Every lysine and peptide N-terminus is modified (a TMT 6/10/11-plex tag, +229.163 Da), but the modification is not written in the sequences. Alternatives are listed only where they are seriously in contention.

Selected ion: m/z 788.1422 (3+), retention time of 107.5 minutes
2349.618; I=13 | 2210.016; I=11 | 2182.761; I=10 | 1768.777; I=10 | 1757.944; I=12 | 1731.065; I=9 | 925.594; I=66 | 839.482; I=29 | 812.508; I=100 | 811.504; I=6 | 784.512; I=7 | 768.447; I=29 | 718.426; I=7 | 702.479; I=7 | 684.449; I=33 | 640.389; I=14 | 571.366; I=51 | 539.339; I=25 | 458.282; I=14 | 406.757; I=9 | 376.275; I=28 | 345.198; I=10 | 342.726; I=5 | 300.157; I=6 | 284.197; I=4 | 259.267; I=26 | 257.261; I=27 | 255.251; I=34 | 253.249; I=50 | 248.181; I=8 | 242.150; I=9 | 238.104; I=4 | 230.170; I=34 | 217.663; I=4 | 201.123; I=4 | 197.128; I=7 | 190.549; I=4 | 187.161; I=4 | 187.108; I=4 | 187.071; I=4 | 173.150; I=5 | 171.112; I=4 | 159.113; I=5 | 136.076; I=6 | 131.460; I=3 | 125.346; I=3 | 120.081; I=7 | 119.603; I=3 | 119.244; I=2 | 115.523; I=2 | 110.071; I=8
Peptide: DLILQIIGEISVAGATYK (near certain, 99%)
Modified residues: only the fixed ones; Calculated monoisotopic mass: 2361.3925 Da; Cleavages seen: 11 of 17; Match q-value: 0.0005; Protein match: 3-isopropylmalate dehydratase large subunit (KIW84_063459, A0A9D4W7R0); Residues: 253-270; Residues whose order the peaks leave open: I7-V12, G14-A15
Fragment assignments:
2349.618; I=13 unknown | 2210.016; I=11 unknown | 2182.761; I=10 unknown | 1768.777; I=10 unknown | 1757.944; I=12 unknown | 1731.065; I=9 unknown | 925.594; I=66 b6 | 839.482; I=29 y6 | 812.508; I=100 b5 | 811.504; I=6 unknown | 784.512; I=7 a5 | 768.447; I=29 y5 | 718.426; I=7 unknown | 702.479; I=7 unknown | 684.449; I=33 b4 | 640.389; I=14 y3 | 571.366; I=51 b3 | 539.339; I=25 y2 | 458.282; I=14 b2 | 406.757; I=9 unknown | 376.275; I=28 y1 | 345.198; I=10 b1 | 342.726; I=5 unknown | 300.157; I=6 internal-IGE | 284.197; I=4 internal-IIG | 259.267; I=26 unknown | 257.261; I=27 unknown | 255.251; I=34 unknown | 253.249; I=50 unknown | 248.181; I=8 unknown | 242.150; I=9 internal-LQ | 238.104; I=4 unknown | 230.170; I=34 whole tag | 217.663; I=4 unknown | 201.123; I=4 internal-IS | 197.128; I=7 unknown | 190.549; I=4 unknown | 187.161; I=4 unknown | 187.108; I=4 internal-SV | 187.071; I=4 internal-GE | 173.150; I=5 unknown | 171.112; I=4 internal-IG | 159.113; I=5 internal-SV-CO | 136.076; I=6 immonium Y | 131.460; I=3 unknown | 125.346; I=3 unknown | 120.081; I=7 unknown | 119.603; I=3 unknown | 119.244; I=2 unknown | 115.523; I=2 unknown | 110.071; I=8 unknown

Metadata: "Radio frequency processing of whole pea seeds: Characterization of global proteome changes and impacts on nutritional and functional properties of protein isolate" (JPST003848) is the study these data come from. This one is from Lathyrus oleraceus subsp. oleraceus. Sample conditions: material: seed protein isolate. Proteolysis: trypsin. MS instrument: Q Exactive.